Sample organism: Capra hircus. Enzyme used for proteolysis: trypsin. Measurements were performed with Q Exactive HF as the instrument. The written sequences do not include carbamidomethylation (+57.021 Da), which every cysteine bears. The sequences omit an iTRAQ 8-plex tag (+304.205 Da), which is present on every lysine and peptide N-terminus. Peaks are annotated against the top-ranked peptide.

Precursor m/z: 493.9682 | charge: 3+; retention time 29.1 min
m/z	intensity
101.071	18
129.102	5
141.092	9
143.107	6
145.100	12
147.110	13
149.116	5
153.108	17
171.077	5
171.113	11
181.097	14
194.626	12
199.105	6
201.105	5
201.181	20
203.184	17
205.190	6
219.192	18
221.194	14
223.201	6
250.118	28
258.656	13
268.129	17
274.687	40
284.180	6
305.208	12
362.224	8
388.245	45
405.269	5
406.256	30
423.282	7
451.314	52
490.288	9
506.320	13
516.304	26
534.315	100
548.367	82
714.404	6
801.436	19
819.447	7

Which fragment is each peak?
- 451.314: y1
- 548.367: y2
- 274.687: y2++
- 406.256: b1
- 534.315: b2
- 819.447: b5
- 516.304: b2-H2O
- 714.404: b4-H2O
- 801.436: b5-H2O
- 506.320: a2
- 171.113: internal PT-CO
- 181.097: internal PT-H2O
- 199.105: internal PT
- 101.071: immonium Q
- 305.208: whole tag

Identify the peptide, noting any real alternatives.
{"TQPTSLPK": "99%"}

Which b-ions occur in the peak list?
b1, b2 and b5.

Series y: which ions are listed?
y1 and y2.